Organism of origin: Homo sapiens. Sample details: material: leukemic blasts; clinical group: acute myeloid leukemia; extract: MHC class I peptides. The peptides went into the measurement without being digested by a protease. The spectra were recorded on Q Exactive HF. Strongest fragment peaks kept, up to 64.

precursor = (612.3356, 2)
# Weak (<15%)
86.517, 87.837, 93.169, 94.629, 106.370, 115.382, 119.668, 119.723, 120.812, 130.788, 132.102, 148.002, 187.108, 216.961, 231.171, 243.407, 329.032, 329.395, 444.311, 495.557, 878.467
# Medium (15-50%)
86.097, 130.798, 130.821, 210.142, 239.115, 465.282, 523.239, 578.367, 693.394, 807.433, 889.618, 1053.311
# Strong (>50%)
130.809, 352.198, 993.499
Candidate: THIILDNADVL
Estimated confidence: confident
Not ruled out: none in contention
Calculated monoisotopic mass: 1222.6558 Da; Precursor mass error: +0.7 ppm; Share of listed intensity explained: 52%; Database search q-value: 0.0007; Source protein: Protein mono-ADP-ribosyltransferase PARP4 (PARP4, Q9UKK3); Location: 46-56; Organism: Homo sapiens; Measured neutral mass: 1222.657 Da; Order taken from the database: T1-H2
Peak annotations:
- 132.102: y(1) +L
- 231.171: y(2) +V
- 239.115: b(2) +TH
- 352.198: b(3) +I
- 465.282: b(4) +I
- 578.367: b(5) +L
- 693.394: b(6) +D
- 807.433: b(7) +N
- 878.467: b(8) +A
- 993.499: b(9) +D
- 86.097: immonium L/I